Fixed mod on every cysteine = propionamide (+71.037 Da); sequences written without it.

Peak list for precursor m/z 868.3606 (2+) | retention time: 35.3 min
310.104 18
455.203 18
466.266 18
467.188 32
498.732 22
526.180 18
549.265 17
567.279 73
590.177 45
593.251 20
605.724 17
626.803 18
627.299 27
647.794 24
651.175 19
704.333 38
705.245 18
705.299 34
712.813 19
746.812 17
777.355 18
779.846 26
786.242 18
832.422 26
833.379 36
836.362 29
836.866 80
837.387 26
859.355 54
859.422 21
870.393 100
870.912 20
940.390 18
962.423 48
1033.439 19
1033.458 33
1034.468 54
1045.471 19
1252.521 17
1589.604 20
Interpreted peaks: {"y_5": 567.279, "y_6 +H": 704.333, "y_7 +E": 833.379, "y_8 +E": 962.423, "y_9 +A": 1033.458, "b_5": 590.177, "b_14": 1589.604, "y_5-18": 549.265, "prec-18^2+": 859.355, "AEEH internal": 467.188}
Ranking: {"(+27.99)-EGEDMIAEEHFGSEK": 0.75}

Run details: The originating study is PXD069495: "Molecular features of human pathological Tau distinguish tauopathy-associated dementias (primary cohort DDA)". Sample species: Homo sapiens. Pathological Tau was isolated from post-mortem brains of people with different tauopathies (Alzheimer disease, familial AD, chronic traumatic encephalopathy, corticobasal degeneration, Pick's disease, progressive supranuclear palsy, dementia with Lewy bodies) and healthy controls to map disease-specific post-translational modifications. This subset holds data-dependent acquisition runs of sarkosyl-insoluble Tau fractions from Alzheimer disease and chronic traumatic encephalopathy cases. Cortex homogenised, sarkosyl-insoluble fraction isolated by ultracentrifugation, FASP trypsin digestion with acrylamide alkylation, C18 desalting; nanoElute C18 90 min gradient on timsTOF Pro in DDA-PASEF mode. Conditions of this sample: material: cerebral cortex; clinical group: chronic traumatic encephalopathy; extract: sarkosyl-insoluble fraction. The sample was digested using trypsin. Mass spectrometer used: timsTOF Pro.